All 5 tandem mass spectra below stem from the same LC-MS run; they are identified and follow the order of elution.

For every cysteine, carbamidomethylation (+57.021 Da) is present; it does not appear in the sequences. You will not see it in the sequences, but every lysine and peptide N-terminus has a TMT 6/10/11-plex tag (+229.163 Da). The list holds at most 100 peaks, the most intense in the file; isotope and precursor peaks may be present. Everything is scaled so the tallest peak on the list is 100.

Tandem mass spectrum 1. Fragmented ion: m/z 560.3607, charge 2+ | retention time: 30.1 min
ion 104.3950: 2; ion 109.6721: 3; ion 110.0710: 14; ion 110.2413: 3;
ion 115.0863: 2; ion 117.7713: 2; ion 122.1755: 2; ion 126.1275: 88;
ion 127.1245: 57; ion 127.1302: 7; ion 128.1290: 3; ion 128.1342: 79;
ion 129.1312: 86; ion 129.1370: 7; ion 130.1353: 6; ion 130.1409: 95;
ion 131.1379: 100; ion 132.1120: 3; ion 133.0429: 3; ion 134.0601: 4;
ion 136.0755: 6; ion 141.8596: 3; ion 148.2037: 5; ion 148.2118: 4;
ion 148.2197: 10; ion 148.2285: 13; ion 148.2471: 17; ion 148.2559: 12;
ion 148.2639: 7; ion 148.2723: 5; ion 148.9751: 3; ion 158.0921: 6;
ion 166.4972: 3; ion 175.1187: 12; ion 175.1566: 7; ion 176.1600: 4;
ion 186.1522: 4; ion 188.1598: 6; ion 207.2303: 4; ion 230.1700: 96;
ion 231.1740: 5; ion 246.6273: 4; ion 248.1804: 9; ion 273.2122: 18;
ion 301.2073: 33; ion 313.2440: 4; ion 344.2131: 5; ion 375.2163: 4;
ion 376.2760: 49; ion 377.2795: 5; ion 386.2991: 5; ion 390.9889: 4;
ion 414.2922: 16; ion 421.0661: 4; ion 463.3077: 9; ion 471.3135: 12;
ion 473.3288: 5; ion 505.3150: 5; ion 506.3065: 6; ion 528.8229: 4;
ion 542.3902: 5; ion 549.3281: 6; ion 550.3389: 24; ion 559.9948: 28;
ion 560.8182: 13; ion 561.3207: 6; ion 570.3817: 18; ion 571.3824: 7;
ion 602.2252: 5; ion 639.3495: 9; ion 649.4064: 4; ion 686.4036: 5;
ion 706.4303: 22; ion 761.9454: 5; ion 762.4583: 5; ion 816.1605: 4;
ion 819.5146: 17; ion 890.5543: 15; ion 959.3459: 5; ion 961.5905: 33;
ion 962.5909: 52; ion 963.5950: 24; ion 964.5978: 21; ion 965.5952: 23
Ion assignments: 376.28 -> y1 +K | 463.31 -> y2 +S | 550.34 -> y3 +S | 649.41 -> y4 +V | 706.43 -> y5 +G | 819.51 -> y6 +L | 301.21 -> b1 +A | 414.29 -> b2 +L | 471.31 -> b3 +G | 570.38 -> b4 +V | 273.21 -> a1 | 386.30 -> a2 | 542.39 -> a4 | 230.17 -> intact tag | 126.13 -> reporter | 127.12 -> reporter | 127.13 -> reporter | 128.13 -> reporter | 128.13 -> reporter | 129.13 -> reporter | 129.14 -> reporter | 130.14 -> reporter | 130.14 -> reporter | 131.14 -> reporter | 231.17 -> intact tag isotope | 377.28 -> y1 isotope | 571.38 -> b4 isotope
Ranked matches:
- ALGVSSK	very high, 99%
Calculated monoisotopic mass: 1118.7065 Da; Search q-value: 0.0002; From protein: TOG domain-containing protein (CKAP5, A0ABI7XVF3); Organism: Felis catus; Order taken from the database: none

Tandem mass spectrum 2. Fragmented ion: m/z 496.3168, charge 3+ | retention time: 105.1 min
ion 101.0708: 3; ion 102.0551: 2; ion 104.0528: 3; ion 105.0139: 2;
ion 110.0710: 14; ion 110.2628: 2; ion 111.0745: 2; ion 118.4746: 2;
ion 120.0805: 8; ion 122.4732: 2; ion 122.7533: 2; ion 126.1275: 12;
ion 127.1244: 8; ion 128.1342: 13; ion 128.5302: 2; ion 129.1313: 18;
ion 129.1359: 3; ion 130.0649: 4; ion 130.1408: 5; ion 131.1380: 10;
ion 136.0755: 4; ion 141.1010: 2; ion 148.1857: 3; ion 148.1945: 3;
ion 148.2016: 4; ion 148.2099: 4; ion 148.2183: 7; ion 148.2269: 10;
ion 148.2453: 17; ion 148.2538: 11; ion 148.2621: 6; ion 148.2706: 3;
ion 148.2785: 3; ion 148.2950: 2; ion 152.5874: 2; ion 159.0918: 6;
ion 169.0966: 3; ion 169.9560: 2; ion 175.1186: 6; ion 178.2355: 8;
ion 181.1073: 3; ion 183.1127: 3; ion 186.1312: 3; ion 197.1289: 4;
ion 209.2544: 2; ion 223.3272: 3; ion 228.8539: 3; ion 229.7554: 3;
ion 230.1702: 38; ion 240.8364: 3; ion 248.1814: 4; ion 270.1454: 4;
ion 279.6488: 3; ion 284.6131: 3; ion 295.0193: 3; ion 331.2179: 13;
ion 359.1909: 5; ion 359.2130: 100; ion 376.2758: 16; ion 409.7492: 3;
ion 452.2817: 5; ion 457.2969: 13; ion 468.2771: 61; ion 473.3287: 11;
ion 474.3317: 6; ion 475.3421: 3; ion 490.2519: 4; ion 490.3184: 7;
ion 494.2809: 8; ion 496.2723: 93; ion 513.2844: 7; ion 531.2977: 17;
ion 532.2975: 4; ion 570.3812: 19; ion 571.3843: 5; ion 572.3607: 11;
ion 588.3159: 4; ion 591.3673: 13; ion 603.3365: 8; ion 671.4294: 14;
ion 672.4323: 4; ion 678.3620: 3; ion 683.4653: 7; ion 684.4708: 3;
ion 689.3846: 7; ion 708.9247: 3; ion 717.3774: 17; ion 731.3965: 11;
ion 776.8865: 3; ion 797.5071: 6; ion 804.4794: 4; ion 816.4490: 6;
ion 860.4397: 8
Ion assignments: 376.28 -> y1 +K | 490.32 -> y2 +N | 591.37 -> y3 +T | 804.48 -> y5 +NV | 457.30 -> b2 +IN | 570.38 -> b3 +I | 683.47 -> b4 +I | 797.51 -> b5 +N | 230.17 -> intact tag | 126.13 -> reporter | 127.12 -> reporter | 128.13 -> reporter | 129.13 -> reporter | 129.14 -> reporter | 130.14 -> reporter | 131.14 -> reporter | 571.38 -> b3 isotope | 684.47 -> b4 isotope
Ranked matches:
- INIINVTNK	high, 90%
Calculated monoisotopic mass: 1485.9285 Da; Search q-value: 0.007; From protein: Eukaryotic translation initiation factor 2A (EIF2A, A0ABI7WQC4); Organism: Felis catus; Order taken from the database: I1-N2

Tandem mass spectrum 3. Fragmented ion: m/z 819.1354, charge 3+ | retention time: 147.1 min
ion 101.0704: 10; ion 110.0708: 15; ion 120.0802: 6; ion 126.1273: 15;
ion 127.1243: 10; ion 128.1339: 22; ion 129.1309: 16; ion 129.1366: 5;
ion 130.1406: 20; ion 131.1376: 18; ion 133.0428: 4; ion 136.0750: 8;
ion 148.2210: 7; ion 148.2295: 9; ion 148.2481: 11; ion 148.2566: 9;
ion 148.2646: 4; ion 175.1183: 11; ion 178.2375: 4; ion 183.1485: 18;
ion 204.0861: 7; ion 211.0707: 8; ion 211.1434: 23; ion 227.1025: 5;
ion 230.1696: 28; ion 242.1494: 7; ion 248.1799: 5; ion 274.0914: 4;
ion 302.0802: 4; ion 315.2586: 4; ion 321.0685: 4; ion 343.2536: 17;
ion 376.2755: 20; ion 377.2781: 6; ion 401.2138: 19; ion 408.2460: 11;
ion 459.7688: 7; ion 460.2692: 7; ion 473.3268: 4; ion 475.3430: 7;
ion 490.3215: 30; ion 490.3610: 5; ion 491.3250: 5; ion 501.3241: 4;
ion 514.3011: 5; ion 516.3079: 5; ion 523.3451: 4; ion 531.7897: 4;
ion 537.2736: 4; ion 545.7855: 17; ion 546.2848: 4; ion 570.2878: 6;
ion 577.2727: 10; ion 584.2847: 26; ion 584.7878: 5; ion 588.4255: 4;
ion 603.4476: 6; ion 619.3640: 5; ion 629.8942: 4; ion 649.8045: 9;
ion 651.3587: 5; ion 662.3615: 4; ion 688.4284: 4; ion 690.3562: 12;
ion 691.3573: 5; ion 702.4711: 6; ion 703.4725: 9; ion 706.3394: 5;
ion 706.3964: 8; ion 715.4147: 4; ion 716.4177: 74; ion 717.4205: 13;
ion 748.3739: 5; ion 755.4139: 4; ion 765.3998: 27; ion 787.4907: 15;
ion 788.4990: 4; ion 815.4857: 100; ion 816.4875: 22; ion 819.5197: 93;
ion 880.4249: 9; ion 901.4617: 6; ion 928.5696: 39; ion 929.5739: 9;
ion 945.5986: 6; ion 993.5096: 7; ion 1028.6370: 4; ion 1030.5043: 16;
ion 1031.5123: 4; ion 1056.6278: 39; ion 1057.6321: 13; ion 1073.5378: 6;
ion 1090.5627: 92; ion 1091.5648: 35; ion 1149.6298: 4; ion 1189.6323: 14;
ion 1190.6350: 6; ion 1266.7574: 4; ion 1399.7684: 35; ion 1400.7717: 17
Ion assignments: 175.12 -> y1 +R | 401.21 -> y3 +PE | 514.30 -> y4 +I | 651.36 -> y5 +H | 765.40 -> y6 +N | 880.42 -> y7 +D | 993.51 -> y8 +L | 1090.56 -> y9 +P | 545.79 -> y9++ | 1189.63 -> y10 +V | 1399.77 -> y12 +PL | 343.25 -> b1 +I | 490.32 -> b2 +F | 716.42 -> b4 +PE | 815.49 -> b5 +V | 928.57 -> b6 +I | 1056.63 -> b7 +Q | 1266.76 -> b9 +PL | 748.37 -> y6-NH3 | 1073.54 -> y9-NH3 | 537.27 -> y9-NH3++ | 755.41 -> y13-H2O++ | 315.26 -> a1 | 787.49 -> a5 | 1028.64 -> a7 | 183.15 -> int(PL-CO) | 211.14 -> int(PL) | 227.10 -> int(PE) | 242.15 -> int(IQ) | 577.27 -> int(PLDNH) | 690.36 -> int(PLDNHI) | 101.07 -> immonium Q | 110.07 -> immonium H | 120.08 -> immonium F | 230.17 -> intact tag | 126.13 -> reporter | 127.12 -> reporter | 128.13 -> reporter | 129.13 -> reporter | 129.14 -> reporter | 130.14 -> reporter | 131.14 -> reporter | 491.33 -> b2 isotope | 546.28 -> y9++ isotope | 691.36 -> int(PLDNHI) isotope | 717.42 -> b4 isotope | 788.50 -> a5 isotope | 816.49 -> b5 isotope | 929.57 -> b6 isotope | 1057.63 -> b7 isotope | 1091.56 -> y9 isotope | 1190.64 -> y10 isotope | 1400.77 -> y12 isotope
Ranked matches:
- IFPEVIQPLVPLDNHIPER	very high, 99%
Calculated monoisotopic mass: 2454.3838 Da; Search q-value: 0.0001; From protein: Syndecan/Neurexin domain-containing protein (SDC4, A0ABI8A6R7); Organism: Felis catus; Order taken from the database: P3-E4, P8-L9, P17-E18

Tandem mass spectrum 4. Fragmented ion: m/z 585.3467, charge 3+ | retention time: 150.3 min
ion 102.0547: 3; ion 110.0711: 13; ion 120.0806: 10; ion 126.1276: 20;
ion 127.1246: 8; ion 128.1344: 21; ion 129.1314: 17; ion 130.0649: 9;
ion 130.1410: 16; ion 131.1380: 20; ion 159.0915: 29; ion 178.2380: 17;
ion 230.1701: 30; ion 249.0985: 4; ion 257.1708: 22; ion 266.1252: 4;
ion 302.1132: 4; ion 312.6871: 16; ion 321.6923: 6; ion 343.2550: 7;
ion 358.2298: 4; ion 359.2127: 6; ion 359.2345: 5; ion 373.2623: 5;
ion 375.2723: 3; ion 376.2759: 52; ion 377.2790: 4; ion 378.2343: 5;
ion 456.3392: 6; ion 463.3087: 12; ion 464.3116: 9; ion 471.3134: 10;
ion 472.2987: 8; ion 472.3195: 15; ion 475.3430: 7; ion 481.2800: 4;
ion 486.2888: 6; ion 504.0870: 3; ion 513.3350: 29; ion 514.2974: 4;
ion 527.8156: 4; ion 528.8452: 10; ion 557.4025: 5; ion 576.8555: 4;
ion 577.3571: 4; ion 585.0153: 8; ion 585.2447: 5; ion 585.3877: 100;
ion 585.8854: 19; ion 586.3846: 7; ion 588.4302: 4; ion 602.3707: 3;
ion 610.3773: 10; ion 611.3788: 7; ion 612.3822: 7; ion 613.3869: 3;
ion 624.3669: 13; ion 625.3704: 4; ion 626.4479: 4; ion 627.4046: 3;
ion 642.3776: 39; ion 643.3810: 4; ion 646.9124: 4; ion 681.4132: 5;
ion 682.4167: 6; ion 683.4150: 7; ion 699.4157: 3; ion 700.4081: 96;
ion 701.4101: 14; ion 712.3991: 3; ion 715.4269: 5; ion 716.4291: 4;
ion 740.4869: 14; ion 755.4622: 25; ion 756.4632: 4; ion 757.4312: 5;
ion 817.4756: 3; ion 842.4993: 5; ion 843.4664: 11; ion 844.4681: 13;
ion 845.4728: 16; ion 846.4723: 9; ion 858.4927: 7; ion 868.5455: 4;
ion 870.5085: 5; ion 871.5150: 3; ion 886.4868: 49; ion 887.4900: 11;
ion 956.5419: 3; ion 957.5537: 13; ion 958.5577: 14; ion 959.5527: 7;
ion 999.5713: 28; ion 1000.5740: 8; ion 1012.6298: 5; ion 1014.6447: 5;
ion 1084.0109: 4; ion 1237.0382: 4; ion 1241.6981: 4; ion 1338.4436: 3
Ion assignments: 376.28 -> y1 +K | 513.34 -> y2 +H | 257.17 -> y2++ | 642.38 -> y3 +E | 321.69 -> y3++ | 755.46 -> y4 +I | 378.23 -> y4++ | 868.55 -> y5 +L | 527.82 -> y6++ +W | 359.21 -> b1 +E | 472.30 -> b2 +L | 700.41 -> b4 +ID | 886.49 -> b5 +W | 999.57 -> b6 +L | 1241.70 -> b8 +IE | 624.37 -> y3-H2O | 312.69 -> y3-H2O++ | 858.49 -> a5 | 302.11 -> int(DW) | 102.05 -> immonium E | 110.07 -> immonium H | 159.09 -> immonium W | 230.17 -> intact tag | 126.13 -> reporter | 127.12 -> reporter | 128.13 -> reporter | 129.13 -> reporter | 130.14 -> reporter | 131.14 -> reporter | 377.28 -> y1 isotope | 625.37 -> y3-H2O isotope | 643.38 -> y3 isotope | 701.41 -> b4 isotope | 756.46 -> y4 isotope | 887.49 -> b5 isotope | 1000.57 -> b6 isotope
Ranked matches:
- ELIDWLIEHK	very high, 99%
Calculated monoisotopic mass: 1753.0180 Da; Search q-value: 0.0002; From protein: DEP domain-containing protein (DEPTOR, A0ABI7XY19); Organism: Felis catus; Order taken from the database: I3-D4

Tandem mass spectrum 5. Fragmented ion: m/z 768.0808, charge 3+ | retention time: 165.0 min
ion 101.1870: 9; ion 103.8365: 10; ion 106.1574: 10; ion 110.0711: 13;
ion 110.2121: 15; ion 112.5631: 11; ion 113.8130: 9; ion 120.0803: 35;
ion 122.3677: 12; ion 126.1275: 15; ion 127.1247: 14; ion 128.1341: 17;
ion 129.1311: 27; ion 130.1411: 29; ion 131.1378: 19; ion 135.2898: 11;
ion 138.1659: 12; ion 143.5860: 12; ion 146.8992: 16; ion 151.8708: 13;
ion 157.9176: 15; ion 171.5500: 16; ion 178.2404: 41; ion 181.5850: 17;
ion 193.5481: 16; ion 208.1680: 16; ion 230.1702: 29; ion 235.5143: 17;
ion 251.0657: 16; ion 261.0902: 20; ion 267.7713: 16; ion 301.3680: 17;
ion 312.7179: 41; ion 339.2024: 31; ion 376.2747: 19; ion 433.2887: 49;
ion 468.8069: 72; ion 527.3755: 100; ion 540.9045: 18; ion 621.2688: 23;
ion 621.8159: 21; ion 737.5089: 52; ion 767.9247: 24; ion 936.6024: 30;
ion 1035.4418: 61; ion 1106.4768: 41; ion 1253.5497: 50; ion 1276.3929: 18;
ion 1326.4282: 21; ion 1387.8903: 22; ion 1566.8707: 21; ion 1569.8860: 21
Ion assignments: 621.27 -> y5 | 1035.44 -> y9 | 1106.48 -> y10 +A | 1253.55 -> y11 +F | 527.38 -> b3 +LIA | 737.51 -> b5 +PL | 936.60 -> b7 +QA | 339.20 -> int(PLQ) | 120.08 -> immonium F | 230.17 -> intact tag | 126.13 -> reporter | 127.12 -> reporter | 128.13 -> reporter | 129.13 -> reporter | 130.14 -> reporter | 131.14 -> reporter
Ranked matches:
- LIAPLQALFAGDIEEMEGR	high, 90%
Calculated monoisotopic mass: 2301.2242 Da; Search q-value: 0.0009; From protein: Zinc phosphodiesterase ELAC protein 2 (ELAC2, A0ABI8A2M3); Organism: Felis catus; Order taken from the database: L1-A3, P4-L5, Q6-A7, G11-E14, E15-R19

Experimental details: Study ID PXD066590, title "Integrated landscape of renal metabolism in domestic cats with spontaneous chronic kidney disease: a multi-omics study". The sample originates from Felis catus. Conditions of this sample: material: kidney medulla. Peptides were produced with trypsin as the protease. Source instrument: Orbitrap Fusion Lumos.